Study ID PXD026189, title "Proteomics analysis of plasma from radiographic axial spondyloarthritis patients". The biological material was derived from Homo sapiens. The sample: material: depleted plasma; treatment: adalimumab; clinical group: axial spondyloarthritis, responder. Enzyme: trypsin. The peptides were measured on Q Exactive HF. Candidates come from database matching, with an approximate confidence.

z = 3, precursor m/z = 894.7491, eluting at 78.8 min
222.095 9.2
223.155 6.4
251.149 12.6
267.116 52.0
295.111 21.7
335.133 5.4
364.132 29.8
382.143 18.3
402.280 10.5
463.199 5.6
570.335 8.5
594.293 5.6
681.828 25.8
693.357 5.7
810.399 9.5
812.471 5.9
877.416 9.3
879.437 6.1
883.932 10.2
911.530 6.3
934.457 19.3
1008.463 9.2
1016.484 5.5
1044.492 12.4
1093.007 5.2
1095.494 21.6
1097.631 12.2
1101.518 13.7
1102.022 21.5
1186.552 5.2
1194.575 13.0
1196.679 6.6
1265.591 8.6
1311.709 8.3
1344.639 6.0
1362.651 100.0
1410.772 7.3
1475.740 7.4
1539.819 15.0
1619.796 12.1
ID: MYSVNGYTFGSLPGLSMC(cam)AEDRVK
ID confidence: high
Mods: carbamidomethylation on C18; Formula: C116H180N30O37S3; Calculated mass: 2681.2288 Da; Precursor mass error: -1.2 ppm; Intensity explained: 78%; Bond coverage: 14 of 23; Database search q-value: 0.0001; Protein match: Ceruloplasmin (CP, P00450); Precursor neutral mass: 2681.225 Da
Assignments: 267.116 [a2], 295.111 [b2], 335.133 [int(NGY)], 364.132 [b3-H2O], 382.143 [b3], 402.280 [y3], 463.199 [b4-H2O], 681.828 [y12^2], 810.399 [y15^2], 877.416 [y7], 883.932 [y16^2], 934.457 [y17^2], 1008.463 [y8], 1044.492 [y19^2], 1093.007 [y20-NH3^2], 1095.494 [y9], 1101.518 [y20^2], 1102.022 [y20^2+i], 1194.575 [y22^2], 1265.591 [y11], 1344.639 [y12-H2O], 1362.651 [y12], 1475.740 [y13], 1619.796 [y15]